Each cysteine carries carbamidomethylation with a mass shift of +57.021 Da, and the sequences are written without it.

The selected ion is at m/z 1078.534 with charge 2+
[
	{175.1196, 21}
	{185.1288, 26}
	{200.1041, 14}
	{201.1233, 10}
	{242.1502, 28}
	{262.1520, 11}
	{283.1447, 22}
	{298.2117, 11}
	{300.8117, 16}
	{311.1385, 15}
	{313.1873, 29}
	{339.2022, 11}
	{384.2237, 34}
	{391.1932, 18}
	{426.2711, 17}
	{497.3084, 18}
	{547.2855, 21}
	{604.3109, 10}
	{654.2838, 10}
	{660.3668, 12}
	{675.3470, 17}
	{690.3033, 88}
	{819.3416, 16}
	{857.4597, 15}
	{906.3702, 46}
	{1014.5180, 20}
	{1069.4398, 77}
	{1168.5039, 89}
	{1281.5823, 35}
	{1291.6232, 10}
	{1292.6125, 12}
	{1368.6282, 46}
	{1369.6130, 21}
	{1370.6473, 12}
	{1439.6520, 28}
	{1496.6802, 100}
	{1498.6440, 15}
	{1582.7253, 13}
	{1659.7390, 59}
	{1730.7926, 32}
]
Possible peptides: {"LAIQAYGASIVYSEPSDESR": "high"}
Mods: none
Calculated monoisotopic mass: 2155.0433 Da
Intensity explained: 80%
Bonds covered: 16 of 19
From protein: Serine racemase (Srr, Q76EQ0)
Measured neutral mass: 2155.053 Da
Ions assigned:
[
	{175.1196, 21} "y1"
	{185.1288, 26} "b2"
	{200.1041, 14} "internal-QA"
	{201.1233, 10} "internal-SI"
	{242.1502, 28} "internal-IQ"
	{262.1520, 11} "y2"
	{283.1447, 22} "unknown"
	{298.2117, 11} "b3"
	{300.8117, 16} "unknown"
	{311.1385, 15} "unknown"
	{313.1873, 29} "internal-AIQ"
	{339.2022, 11} "unknown"
	{384.2237, 34} "internal-AIQA"
	{391.1932, 18} "y3"
	{426.2711, 17} "b4"
	{497.3084, 18} "b5"
	{547.2855, 21} "unknown"
	{604.3109, 10} "unknown"
	{654.2838, 10} "unknown"
	{660.3668, 12} "b6"
	{675.3470, 17} "unknown"
	{690.3033, 88} "y6"
	{819.3416, 16} "y7"
	{857.4597, 15} "b9-H2O"
	{906.3702, 46} "y8"
	{1014.5180, 20} "unknown"
	{1069.4398, 77} "y9"
	{1168.5039, 89} "y10"
	{1281.5823, 35} "y11"
	{1291.6232, 10} "unknown"
	{1292.6125, 12} "unknown"
	{1368.6282, 46} "y12"
	{1369.6130, 21} "unknown"
	{1370.6473, 12} "unknown"
	{1439.6520, 28} "y13"
	{1496.6802, 100} "y14"
	{1498.6440, 15} "unknown"
	{1582.7253, 13} "unknown"
	{1659.7390, 59} "y15"
	{1730.7926, 32} "y16"
]

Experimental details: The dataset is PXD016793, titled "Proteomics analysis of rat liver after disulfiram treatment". Species: Rattus norvegicus. The sample: strain: Sprague-Dawley; material: liver; treatment: disulfiram; dose: 100 mg/kg body weight; medium: standard diet; time: 12 weeks. Enzyme used for proteolysis: trypsin. Instrument: Q Exactive (fragmentation by HCD).